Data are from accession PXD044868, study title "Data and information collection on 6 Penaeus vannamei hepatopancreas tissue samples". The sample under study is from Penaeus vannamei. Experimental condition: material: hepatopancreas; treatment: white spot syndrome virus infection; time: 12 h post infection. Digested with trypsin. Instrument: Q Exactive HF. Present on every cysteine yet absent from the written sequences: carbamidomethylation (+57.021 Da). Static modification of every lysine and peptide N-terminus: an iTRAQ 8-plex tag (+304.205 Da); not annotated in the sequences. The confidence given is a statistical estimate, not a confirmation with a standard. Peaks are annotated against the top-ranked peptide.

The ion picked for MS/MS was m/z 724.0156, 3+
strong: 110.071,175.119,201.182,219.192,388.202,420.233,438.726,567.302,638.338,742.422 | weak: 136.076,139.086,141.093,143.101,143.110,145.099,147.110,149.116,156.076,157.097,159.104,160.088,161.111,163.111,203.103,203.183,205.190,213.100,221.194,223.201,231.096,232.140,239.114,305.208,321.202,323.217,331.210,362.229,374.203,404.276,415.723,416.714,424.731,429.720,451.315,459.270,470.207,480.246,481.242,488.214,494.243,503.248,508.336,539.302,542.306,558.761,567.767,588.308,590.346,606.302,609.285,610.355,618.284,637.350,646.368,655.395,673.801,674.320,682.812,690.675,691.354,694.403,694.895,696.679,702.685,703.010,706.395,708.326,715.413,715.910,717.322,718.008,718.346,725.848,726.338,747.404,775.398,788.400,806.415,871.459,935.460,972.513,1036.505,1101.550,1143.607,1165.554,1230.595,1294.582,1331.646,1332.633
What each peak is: 175.12 y(1), 232.14 y(2), 331.21 y(3), 459.27 y(4), 606.30 y(5), 806.42 y(7), 935.46 y(8), 1036.51 y(9), 1165.55 y(10), 1294.58 y(11), 420.23 b(1), 567.30 b(2), 638.34 b(3), 775.40 b(4), 388.20 b(4)++, 438.73 b(5)++, 503.25 b(6)++, 567.77 b(7)++, 618.28 b(8)++, 682.81 b(9)++, 726.34 b(10)++, 542.31 y(5)-CH4SO, 742.42 y(7)-CH4SO, 788.40 y(7)-H2O, 871.46 y(8)-CH4SO, 1101.55 y(10)-CH4SO, 1230.60 y(11)-CH4SO, 1331.65 y(12)-CH4SO, 429.72 b(5)-H2O++, 494.24 b(6)-H2O++, 558.76 b(7)-H2O++, 609.29 b(8)-H2O++, 673.80 b(9)-H2O++, 717.32 b(10)-H2O++, 610.36 a(3), 747.40 a(4), 702.69 parent-CH4SO+++, 718.01 parent-H2O+++, 718.35 parent-NH3+++, 157.10 internal-VG, 203.10 internal-TE-CO, 231.10 internal-TE, 239.11 internal-HT, 110.07 Imm-H
Proposed peptide: DFAHTEETESIM(+15.99)QVGR, 0.99
Chemical formula: C84[13C]7H144N25[15N]O33S
Calculated mass: 2169.0315 Da
Precursor mass error: -3.0 ppm
Intensity explained: 56%
Bonds covered: 15 of 15
Protein match: Sulfatase N-terminal domain-containing protein (C7M84_000179, A0A423TX87)
Taxon: Penaeus vannamei
Precursor neutral mass: 2169.025 Da
Specificity: one end was not made by the enzyme
Stretches of unproven order: none